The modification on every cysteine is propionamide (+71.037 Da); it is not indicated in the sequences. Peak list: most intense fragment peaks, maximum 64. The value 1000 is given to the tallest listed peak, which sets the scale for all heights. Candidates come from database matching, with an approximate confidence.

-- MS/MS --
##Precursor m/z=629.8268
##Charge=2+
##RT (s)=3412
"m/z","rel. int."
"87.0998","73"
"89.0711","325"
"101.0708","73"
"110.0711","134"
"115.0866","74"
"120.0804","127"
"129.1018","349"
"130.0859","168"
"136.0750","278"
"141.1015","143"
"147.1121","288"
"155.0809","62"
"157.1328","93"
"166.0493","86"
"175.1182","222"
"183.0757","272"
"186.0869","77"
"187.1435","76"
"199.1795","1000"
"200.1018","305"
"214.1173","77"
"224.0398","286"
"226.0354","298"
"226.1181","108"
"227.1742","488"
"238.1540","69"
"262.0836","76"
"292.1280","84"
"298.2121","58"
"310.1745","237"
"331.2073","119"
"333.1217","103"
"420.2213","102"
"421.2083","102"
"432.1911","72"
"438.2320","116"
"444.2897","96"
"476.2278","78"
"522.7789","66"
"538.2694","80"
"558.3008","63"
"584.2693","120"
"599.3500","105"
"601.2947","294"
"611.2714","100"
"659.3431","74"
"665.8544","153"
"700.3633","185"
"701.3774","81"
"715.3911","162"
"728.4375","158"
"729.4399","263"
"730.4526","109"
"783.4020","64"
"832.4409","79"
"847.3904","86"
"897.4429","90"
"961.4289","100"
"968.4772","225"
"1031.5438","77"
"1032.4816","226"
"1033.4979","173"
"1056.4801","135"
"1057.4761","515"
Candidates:
- LLANM(ox)VYQYK, 99%
PTMs: oxidation on M5 | Calculated mass: 1257.6427 Da | Mass error: -2.9 ppm | Backbone bonds with an ion: 8 of 9 | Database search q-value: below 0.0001 | Source protein: Proteasome subunit beta type-5 (PSMB5, P28074) | Precursor neutral mass: 1257.639 Da | Residues the ladder does not order: none
Fragment matches: 101.0708 -> immonium Q, 129.1018 -> y1-H2O, 130.0859 -> y1-NH3, 136.0750 -> immonium Y, 147.1121 -> y1, 199.1795 -> a2, 227.1742 -> b2, 298.2121 -> b3, 310.1745 -> y2, 333.1217 -> internal ANM(ox), 420.2213 -> y3-H2O, 421.2083 -> y3-NH3, 432.1911 -> internal ANM(ox)V, 438.2320 -> y3, 584.2693 -> y4-NH3, 601.2947 -> y4, 700.3633 -> y5, 783.4020 -> y6-CH4SO, 847.3904 -> y6, 897.4429 -> y7-CH4SO, 968.4772 -> y8-CH4SO, 1032.4816 -> y8

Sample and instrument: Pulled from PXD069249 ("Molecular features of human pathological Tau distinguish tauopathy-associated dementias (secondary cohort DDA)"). Organism of origin: Homo sapiens. The sample: material: brain tissue, Brodmann area 39; extract: sarkosyl-insoluble fraction; clinical group: corticobasal degeneration. Digested with trypsin. Tandem mass spectra were obtained on Q Exactive HF by means of HCD fragmentation.